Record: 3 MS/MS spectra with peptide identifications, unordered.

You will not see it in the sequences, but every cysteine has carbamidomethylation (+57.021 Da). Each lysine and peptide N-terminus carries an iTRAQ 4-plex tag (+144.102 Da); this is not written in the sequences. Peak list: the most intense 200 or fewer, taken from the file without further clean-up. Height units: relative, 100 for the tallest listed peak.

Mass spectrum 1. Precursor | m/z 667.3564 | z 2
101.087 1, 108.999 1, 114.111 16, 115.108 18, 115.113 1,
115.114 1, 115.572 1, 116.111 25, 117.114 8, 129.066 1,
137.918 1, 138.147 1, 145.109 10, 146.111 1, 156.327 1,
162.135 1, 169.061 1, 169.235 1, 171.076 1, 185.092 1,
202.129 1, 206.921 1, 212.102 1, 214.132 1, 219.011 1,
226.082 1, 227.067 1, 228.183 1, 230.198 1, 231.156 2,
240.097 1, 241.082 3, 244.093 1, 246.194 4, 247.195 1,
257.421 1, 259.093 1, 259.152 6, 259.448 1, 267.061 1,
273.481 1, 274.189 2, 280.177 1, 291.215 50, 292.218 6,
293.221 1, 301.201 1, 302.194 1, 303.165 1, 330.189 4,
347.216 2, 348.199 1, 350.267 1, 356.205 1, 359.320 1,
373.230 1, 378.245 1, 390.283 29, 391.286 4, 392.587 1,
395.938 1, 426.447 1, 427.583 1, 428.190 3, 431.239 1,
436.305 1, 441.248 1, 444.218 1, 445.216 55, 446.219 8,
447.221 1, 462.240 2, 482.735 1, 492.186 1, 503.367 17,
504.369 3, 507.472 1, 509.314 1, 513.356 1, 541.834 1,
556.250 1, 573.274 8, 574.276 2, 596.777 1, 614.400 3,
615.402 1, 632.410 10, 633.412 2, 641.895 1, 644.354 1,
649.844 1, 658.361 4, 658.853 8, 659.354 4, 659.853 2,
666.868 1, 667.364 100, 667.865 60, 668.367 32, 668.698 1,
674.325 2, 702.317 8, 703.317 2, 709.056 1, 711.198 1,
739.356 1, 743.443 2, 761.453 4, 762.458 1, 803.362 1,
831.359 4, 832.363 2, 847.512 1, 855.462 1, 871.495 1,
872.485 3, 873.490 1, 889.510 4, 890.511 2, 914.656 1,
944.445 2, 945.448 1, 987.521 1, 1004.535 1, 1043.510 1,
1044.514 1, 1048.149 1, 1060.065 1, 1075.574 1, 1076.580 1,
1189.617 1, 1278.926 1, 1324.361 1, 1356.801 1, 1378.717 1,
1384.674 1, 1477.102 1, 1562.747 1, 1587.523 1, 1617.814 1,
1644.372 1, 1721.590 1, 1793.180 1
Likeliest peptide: NADQEELVK (confidence 0.90)
Molecular formula: C51[13C]6H96N14[15N]2O20
Matched intensity: 90%
Cleavages seen: 8 of 8
Species: Homo sapiens
Residues the ladder does not order: none
Fragment ions:
114.11 → reporter ion
115.11 → reporter ion
115.11 → reporter ion
115.11 → reporter ion
116.11 → reporter ion
117.11 → reporter ion
145.11 → tag ion
146.11 → tag ion isotope
231.16 → a1+
241.08 → int(EE-H2O)
244.09 → int(DQ)
259.09 → int(EE)
259.15 → b1+
274.19 → y1-NH3+
291.22 → y1+
292.22 → y1+ isotope
293.22 → y1+ 2nd isotope
302.19 → a2+
330.19 → b2+
390.28 → y2+
391.29 → y2+ isotope
428.19 → b3-NH3+
445.22 → b3+
446.22 → b3+ isotope
447.22 → b3+ 2nd isotope
503.37 → y3+
504.37 → y3+ isotope
556.25 → b4-NH3+
573.27 → b4+
574.28 → b4+ isotope
614.40 → y4-H2O+
615.40 → y4-H2O+ isotope
632.41 → y4+
633.41 → y4+ isotope
658.36 → precursor-H2O++
658.85 → precursor-NH3++
659.35 → precursor-NH3++ isotope
659.85 → precursor-NH3++ 2nd isotope
667.36 → precursor++
667.87 → precursor++ isotope
668.37 → precursor++ 2nd isotope
674.33 → a5+
702.32 → b5+
703.32 → b5+ isotope
743.44 → y5-H2O+
761.45 → y5+
762.46 → y5+ isotope
803.36 → a6+
831.36 → b6+
832.36 → b6+ isotope
871.50 → y6-H2O+
872.49 → y6-NH3+
873.49 → y6-NH3+ isotope
889.51 → y6+
890.51 → y6+ isotope
944.45 → b7+
945.45 → b7+ isotope
1004.54 → y7+
1043.51 → b8+
1044.51 → b8+ isotope
1075.57 → y8+
1076.58 → y8+ isotope

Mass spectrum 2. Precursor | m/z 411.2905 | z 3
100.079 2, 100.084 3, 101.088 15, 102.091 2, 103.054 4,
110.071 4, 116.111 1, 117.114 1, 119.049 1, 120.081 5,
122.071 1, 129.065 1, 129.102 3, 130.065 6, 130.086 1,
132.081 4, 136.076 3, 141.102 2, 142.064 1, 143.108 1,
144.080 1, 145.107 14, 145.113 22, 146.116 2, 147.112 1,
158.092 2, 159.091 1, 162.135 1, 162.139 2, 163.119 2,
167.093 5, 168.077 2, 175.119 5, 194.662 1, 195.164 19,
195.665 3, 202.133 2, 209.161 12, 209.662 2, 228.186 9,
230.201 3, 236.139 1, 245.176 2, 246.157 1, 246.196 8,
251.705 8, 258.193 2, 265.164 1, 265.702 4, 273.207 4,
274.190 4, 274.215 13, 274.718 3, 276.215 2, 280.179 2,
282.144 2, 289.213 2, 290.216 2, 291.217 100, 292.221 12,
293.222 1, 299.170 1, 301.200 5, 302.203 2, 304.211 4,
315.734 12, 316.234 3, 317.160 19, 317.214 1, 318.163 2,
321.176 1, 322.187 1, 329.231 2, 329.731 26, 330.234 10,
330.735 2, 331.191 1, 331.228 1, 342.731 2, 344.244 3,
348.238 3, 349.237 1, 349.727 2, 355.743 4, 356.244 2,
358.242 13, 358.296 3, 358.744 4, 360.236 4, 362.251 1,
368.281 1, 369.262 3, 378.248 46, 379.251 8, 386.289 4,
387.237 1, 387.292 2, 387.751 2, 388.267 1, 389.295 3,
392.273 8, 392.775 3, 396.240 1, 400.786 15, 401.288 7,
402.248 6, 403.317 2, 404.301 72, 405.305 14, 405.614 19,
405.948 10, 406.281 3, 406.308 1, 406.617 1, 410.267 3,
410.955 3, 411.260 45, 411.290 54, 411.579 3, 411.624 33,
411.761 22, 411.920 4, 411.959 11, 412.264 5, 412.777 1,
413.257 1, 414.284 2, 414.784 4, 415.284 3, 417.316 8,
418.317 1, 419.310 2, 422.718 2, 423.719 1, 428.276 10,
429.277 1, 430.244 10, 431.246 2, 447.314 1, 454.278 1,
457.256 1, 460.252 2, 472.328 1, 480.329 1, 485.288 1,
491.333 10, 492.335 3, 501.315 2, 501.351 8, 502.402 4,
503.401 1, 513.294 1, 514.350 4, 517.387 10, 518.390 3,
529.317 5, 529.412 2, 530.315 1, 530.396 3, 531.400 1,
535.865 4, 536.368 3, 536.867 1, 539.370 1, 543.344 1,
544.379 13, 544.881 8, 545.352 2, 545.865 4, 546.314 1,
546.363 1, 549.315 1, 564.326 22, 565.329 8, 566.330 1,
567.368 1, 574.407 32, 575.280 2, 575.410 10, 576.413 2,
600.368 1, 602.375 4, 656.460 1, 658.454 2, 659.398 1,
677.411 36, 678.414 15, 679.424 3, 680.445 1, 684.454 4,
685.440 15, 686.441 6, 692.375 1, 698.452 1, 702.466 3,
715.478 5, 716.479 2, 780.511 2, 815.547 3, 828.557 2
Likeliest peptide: KIQGLLK (confidence 0.85) / KLQGLLK (confidence 0.05)
The I/L forms fit the peaks equally well.
Molecular formula: C49[13C]9H106N13[15N]3O12
Matched intensity: 44%
Cleavages seen: 6 of 6
Residues the ladder does not order: none
Fragment ions for the leading candidate:
116.11 → reporter ion
117.11 → reporter ion
209.16 → b1++
209.66 → b1++ isotope
265.70 → b2++
273.21 → y1-H2O+
274.19 → y1-NH3+
291.22 → y1+
292.22 → y1+ isotope
293.22 → y1+ 2nd isotope
329.73 → b3++
330.23 → b3++ isotope
330.74 → b3++ 2nd isotope
349.73 → b4-NH3++
358.24 → b4++
358.74 → b4++ isotope
386.29 → y2-H2O+
387.29 → y2-H2O+ isotope
404.30 → y2+
405.31 → y2+ isotope
405.61 → precursor-NH3+++
405.95 → precursor-NH3+++ isotope
406.28 → precursor-NH3+++ 2nd isotope
406.62 → precursor-NH3+++ 3rd isotope
411.29 → precursor+++
411.62 → precursor+++ isotope
411.96 → precursor+++ 2nd isotope
414.78 → b5++
415.28 → b5++ isotope
417.32 → b1+
418.32 → b1+ isotope
502.40 → a2+
503.40 → a2+ isotope
517.39 → y3+
518.39 → y3+ isotope
530.40 → b2+
531.40 → b2+ isotope
574.41 → y4+
575.41 → y4+ isotope
576.41 → y4+ 2nd isotope
658.45 → b3+
685.44 → y5-NH3+
686.44 → y5-NH3+ isotope
698.45 → b4-NH3+
702.47 → y5+
715.48 → b4+
716.48 → b4+ isotope
815.55 → y6+
828.56 → b5+

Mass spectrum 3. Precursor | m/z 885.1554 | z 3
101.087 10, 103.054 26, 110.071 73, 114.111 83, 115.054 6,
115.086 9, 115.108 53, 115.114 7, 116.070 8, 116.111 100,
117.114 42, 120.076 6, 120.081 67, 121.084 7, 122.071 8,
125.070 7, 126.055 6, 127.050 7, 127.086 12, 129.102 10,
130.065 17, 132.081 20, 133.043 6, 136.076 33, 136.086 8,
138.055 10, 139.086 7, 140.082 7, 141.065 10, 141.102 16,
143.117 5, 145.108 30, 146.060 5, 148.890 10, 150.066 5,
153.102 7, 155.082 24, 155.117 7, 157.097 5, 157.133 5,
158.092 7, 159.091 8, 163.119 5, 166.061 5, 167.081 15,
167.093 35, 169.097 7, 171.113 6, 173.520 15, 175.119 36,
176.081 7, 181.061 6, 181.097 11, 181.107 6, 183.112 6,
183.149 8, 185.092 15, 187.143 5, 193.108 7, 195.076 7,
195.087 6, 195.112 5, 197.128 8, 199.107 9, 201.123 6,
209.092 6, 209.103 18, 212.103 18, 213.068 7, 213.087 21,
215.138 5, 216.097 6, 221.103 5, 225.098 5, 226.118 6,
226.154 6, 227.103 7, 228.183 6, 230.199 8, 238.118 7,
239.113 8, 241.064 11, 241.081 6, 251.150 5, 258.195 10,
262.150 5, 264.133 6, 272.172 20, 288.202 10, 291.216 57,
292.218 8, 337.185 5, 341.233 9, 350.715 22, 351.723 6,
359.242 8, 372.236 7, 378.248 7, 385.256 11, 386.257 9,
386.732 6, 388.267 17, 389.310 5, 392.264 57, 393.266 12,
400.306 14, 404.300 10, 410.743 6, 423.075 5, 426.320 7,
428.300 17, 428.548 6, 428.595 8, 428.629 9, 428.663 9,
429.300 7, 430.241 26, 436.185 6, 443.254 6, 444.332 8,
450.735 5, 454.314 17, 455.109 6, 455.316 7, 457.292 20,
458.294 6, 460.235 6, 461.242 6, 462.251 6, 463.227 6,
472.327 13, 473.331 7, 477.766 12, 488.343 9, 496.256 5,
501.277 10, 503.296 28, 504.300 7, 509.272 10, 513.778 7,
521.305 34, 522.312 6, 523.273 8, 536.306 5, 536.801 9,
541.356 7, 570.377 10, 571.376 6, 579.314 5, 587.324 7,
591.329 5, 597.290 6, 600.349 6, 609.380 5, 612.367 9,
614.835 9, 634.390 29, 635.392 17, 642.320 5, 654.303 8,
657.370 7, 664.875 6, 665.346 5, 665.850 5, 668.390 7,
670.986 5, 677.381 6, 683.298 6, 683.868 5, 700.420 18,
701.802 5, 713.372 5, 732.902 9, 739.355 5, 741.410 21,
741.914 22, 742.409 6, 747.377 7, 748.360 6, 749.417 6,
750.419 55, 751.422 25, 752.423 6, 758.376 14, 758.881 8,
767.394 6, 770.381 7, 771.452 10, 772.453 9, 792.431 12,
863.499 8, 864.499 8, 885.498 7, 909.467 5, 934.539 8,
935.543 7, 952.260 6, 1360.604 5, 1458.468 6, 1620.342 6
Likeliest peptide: LTLYDIAHTPGVAADLSHIETK (confidence 0.99)
Molecular formula: C114[13C]6H193N29[15N]2O36
Matched intensity: 39%
Cleavages seen: 15 of 21
Species: Homo sapiens
Residues the ladder does not order: Y4-D5, P10-V12, A14-S17
Fragment ions:
110.07 → imm(H)
114.11 → reporter ion
115.11 → reporter ion
115.11 → reporter ion
116.11 → reporter ion
117.11 → reporter ion
136.08 → imm(Y)
230.20 → a1+
258.20 → b1+
291.22 → y1+
292.22 → y1+ isotope
341.23 → b2-H2O+
359.24 → b2+
392.26 → y2+
393.27 → y2+ isotope
444.33 → a3+
454.31 → b3-H2O+
455.32 → b3-H2O+ isotope
472.33 → b3+
473.33 → b3+ isotope
503.30 → y3-H2O+
504.30 → y3-H2O+ isotope
521.31 → y3+
522.31 → y3+ isotope
536.31 → b8++
579.31 → y9++
614.84 → y10++
634.39 → y4+
635.39 → y4+ isotope
732.90 → y13-NH3++
741.41 → y13++
741.91 → y13++ isotope
742.41 → y13++ 2nd isotope
750.42 → b5+
751.42 → b5+ isotope
752.42 → b5+ 2nd isotope
771.45 → y5+
772.45 → y5+ isotope
863.50 → b6+
864.50 → b6+ isotope
934.54 → b7+
935.54 → b7+ isotope

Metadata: Material from Homo sapiens was analysed. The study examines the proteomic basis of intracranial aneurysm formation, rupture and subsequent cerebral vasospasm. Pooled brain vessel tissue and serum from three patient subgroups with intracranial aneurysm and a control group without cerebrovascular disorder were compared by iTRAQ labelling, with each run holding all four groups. Pooled tissue disrupted in liquid nitrogen, lysed in 0.5% SDS/100 mM TEAB, BCA assay; serum pooled and depleted with MARS-14 column; iTRAQ labelling; LC-MS/MS on LTQ Orbitrap. The digesting enzyme was trypsin. Mass spectrometer: LTQ Orbitrap. Fragmentation method: HCD.